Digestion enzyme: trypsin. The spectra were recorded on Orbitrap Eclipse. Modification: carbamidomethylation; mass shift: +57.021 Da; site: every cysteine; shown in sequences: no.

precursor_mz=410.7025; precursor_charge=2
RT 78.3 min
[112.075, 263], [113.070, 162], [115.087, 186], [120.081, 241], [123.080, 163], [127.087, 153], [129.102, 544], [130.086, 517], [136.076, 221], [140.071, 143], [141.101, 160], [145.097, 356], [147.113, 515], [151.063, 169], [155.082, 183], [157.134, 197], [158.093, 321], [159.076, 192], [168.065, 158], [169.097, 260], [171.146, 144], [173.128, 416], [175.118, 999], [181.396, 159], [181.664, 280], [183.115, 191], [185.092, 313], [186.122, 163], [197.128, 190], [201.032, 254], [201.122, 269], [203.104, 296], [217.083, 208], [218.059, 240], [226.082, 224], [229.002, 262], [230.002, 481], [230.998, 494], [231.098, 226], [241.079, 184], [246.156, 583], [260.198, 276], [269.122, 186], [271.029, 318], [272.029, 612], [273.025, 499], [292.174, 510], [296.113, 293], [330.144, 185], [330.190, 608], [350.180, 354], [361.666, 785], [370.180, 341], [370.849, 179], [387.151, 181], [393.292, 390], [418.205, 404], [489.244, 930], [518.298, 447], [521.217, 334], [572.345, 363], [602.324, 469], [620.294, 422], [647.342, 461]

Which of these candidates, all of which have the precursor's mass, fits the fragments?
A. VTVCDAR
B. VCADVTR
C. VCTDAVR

Choice A, VTVCDAR.

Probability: 90%
Peak identities:
- 175.118: y1+
- 246.156: y2+
- 521.217: y4+
- 620.294: y5+
- 201.122: b2+
- 158.093: y1-NH3+
- 183.115: b2-H2O+
- 173.128: a2+